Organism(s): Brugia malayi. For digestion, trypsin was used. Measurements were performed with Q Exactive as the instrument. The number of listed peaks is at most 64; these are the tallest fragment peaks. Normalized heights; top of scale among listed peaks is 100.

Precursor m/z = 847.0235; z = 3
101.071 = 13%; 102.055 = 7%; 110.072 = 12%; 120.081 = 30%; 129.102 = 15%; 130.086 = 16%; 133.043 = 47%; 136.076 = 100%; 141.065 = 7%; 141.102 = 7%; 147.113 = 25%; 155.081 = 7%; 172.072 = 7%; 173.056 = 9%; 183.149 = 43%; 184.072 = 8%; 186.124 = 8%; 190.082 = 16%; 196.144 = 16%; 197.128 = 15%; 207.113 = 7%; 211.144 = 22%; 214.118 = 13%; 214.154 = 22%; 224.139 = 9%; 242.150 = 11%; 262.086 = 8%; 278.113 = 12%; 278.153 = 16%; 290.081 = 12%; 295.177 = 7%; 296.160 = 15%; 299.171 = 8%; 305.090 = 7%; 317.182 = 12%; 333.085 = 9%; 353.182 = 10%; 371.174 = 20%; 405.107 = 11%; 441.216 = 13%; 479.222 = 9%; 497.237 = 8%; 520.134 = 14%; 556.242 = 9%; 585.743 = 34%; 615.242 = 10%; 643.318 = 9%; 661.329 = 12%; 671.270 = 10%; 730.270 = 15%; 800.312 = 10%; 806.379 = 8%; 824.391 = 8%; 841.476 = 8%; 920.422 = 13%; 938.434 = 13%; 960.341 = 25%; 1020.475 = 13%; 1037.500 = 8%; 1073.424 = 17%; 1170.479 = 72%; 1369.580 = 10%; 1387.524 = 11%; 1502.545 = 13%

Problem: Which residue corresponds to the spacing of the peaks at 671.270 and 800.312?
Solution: The gap equals 129.042 and corresponds to glutamate (E), which has a residue mass of 129.043.

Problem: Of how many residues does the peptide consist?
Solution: It has 22 residues.

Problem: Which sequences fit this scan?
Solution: QLAGGSFYNVDGC(+57.02)PLC(+57.02)EDDYMK
Confidence in the match: secure, 99%

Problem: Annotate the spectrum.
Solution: a1 = 101.071, E immonium = 102.055, F immonium = 120.081, y1-H2O = 129.102, y1-NH3 = 130.086, C(cam) immonium = 133.043, Y immonium = 136.076, y1 = 147.113, internal DG = 173.056, internal PL-CO = 183.149, internal NV-CO = 186.124, internal PL = 211.144, internal NV = 214.118, a2 = 214.154, b2-H2O = 224.139, b2 = 242.150, internal C(+57.02)E-CO = 262.086, internal YN = 278.113, y2 = 278.153, internal C(+57.02)E = 290.081, b3-H2O = 295.177, b3-NH3 = 296.160, internal LAGG = 299.171, internal DGC(+57.02) = 333.085, b4-NH3 = 353.182, internal C(+57.02)PL = 371.174, internal C(+57.02)ED = 405.107, y3 = 441.216, b6-NH3 = 497.237, internal C(+57.02)EDD = 520.134, y4 = 556.242, y9 2+ = 585.743, internal PLC(+57.02)ED = 615.242, b7-H2O = 643.318, b7 = 661.329, y5 = 671.270, internal PLC(+57.02)EDD = 730.270, y6 = 800.312, b8-H2O = 806.379, b8 = 824.391, b9-H2O = 920.422, b9 = 938.434, y7 = 960.341, b10-NH3 = 1020.475, b10 = 1037.500, y8 = 1073.424, y9 = 1170.479, b13 = 1369.580, y11 = 1387.524, y12 = 1502.545